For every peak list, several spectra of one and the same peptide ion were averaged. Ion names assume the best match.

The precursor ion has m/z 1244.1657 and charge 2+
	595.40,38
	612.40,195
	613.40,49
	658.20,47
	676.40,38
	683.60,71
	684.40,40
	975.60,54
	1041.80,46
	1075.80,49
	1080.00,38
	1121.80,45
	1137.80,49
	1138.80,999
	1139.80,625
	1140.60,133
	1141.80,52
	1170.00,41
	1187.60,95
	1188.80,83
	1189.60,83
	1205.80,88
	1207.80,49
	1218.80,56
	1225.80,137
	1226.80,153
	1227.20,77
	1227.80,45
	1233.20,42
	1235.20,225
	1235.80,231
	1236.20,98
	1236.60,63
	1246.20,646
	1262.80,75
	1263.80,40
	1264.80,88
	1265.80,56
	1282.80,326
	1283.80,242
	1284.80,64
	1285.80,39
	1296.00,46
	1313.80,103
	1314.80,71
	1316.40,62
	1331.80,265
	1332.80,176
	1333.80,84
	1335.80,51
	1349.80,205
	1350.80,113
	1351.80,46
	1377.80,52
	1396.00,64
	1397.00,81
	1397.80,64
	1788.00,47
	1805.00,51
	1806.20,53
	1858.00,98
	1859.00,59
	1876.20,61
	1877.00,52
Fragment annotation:
ion	m/z
y10	1138.80
y10 iso1	1139.80
y12	1282.80
b14-H2O	1331.80
y12 iso1	1283.80
precursor-H2O²⁺	1235.20
b14	1349.80
y5	612.40
b14-H2O iso1	1332.80
y11	1225.80
b14 iso1	1350.80
b19-H2O	1858.00
b12-H2O	1187.60
b12	1205.80
y12-H2O	1264.80
b13	1262.80
y6	683.60
y13	1396.00
b19	1876.20
b18 iso1	1806.20
y13-H2O	1377.80
b19 iso1	1877.00
b18	1805.00
y11-H2O	1207.80
y5 iso1	613.40
b18-NH3	1788.00
y9	1041.80
y10-NH3	1121.80
y6 iso1	684.40
b13 iso1	1263.80
y5-NH3	595.40
b7	676.40
Plausible peptides: {"VLSGFTADTSLLGSPPNFAPLVQR": "90%"}
Modifications: none
Share of listed intensity explained: 62%
Order not fixed by the main ion series: V1-A7, D8-L11, P16-F18, P20-R24

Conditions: Biological source: Danio rerio. The experiment used CID for fragmentation. MS2 resolution: low (0.5 m/z tolerance).